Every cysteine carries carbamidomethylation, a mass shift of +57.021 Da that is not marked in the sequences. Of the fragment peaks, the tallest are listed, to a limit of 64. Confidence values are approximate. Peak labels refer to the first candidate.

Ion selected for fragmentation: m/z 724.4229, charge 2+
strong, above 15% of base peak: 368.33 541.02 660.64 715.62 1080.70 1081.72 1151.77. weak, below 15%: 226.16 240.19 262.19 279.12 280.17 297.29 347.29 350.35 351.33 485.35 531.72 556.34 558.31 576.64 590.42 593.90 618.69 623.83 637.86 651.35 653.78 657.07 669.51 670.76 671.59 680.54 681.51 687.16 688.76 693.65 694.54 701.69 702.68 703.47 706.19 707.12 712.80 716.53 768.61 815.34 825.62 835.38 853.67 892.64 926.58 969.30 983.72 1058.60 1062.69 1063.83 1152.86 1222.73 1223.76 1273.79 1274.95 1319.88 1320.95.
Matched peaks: 485.35 (y5) | 556.34 (y6) | 669.51 (y7) | 768.61 (y8) | 825.62 (y9) | 926.58 (y10) | 983.72 (y11) | 1080.70 (y12) | 541.02 (y12++) | 1151.77 (y13) | 576.64 (y13++) | 1222.73 (y14) | 1319.88 (y15) | 660.64 (y15++) | 226.16 (b2) | 297.29 (b3) | 368.33 (b4) | 680.54 (b8) | 892.64 (b10) | 1273.79 (b15) | 1062.69 (y12-H2O) | 350.35 (b4-H2O) | 715.62 (prec-H2O++) | 1063.83 (y12-H2O isotope) | 1081.72 (y12 isotope) | 1152.86 (y13 isotope) | 1223.76 (y14 isotope) | 1320.95 (y15 isotope)
Best hit: KPAAPGTGVIAGGPVR
How sure: 99%
Mods: none
Chemical formula: C64H110N20O18
Theoretical neutral mass: 1446.8307 Da
Precursor mass error: +0.4 ppm
Intensity explained: 73%
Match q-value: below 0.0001
Organism: Staphylococcus aureus
Measured neutral mass: 1446.831 Da
Stretches of unproven order: G12-V15

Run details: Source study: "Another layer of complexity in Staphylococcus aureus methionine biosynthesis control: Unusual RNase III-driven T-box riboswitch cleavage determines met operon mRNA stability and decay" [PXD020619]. The biological material was derived from Staphylococcus aureus subsp. aureus str. Newman. Conditions of this sample: strain: Newman; material: cells; medium: chemically defined medium without methionine; treatment: methionine addition after methionine deprivation; dose: 10 mM methionine; time: 240 min after methionine addition; method: Orbitrap Elite, label-free. The protease used was trypsin. Peptide fragmentation: CID. Fragment m/z values are accurate only to about 0.5.